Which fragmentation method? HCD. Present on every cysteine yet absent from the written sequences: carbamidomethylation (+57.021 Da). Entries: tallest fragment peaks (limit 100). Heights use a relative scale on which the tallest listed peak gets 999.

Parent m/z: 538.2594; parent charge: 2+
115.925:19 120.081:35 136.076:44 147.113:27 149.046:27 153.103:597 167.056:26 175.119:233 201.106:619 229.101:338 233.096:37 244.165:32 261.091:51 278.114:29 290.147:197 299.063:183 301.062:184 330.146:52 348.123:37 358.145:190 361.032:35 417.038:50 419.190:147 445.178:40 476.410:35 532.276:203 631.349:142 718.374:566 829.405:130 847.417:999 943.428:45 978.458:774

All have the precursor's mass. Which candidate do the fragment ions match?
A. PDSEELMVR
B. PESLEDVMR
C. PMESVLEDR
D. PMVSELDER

Choice C (PMESVLEDR).

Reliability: very high
Explained peaks: y7 (847.417) | y8 (978.458) | a2 (201.106) | y6 (718.374) | b2 (229.101) | y1 (175.119) | y4 (532.276) | y2 (290.147) | b3 (358.145) | y3 (419.190) | y5 (631.349) | y7-H2O (829.405) | a3 (330.146) | ME internal (261.091) | b4 (445.178) | ME-CO internal (233.096) | MES internal (348.123)